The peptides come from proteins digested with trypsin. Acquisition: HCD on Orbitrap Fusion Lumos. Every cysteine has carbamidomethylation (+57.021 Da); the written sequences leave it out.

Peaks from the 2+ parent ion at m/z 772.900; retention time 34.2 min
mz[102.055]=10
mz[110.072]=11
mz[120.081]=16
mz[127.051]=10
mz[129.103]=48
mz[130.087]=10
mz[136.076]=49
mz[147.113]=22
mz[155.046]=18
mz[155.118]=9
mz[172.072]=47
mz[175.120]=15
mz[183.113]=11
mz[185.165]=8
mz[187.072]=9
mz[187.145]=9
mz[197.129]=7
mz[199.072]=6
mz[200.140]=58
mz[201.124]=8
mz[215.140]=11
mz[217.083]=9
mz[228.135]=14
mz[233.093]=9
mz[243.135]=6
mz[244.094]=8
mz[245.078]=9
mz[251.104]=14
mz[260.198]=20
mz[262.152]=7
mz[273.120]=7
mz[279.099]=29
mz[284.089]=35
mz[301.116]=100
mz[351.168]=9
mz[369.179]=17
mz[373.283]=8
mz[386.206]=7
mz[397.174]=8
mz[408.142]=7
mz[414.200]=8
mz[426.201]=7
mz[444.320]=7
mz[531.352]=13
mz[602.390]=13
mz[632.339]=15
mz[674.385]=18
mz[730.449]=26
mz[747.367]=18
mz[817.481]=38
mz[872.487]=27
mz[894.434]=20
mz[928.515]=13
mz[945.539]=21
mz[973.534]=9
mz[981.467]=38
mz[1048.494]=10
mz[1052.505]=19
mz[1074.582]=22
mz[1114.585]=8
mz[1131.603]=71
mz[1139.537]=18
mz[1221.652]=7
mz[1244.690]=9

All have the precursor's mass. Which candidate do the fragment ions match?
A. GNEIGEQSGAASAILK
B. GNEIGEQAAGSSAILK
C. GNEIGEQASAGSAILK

Which one? A, GNEIGEQSGAASAILK.

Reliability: very strong
Labelled peaks: imm. E 102.055, y1-18 129.103, y1-17 130.087, y1 147.113, b2-17 155.046, b2 172.072, internal GE 187.072, internal EI-28 215.140, internal EI 243.135, internal NE 244.094, y2 260.198, a3 273.120, b3-17 284.089, b3 301.116, y3 373.283, a4 386.206, b4-17 397.174, b4 414.200, y4 444.320, y5 531.352, y6 602.390, y8 730.449, y9 817.481, y10-17 928.515, y10 945.539, y11 1074.582, y12-17 1114.585, y12 1131.603, y13 1244.690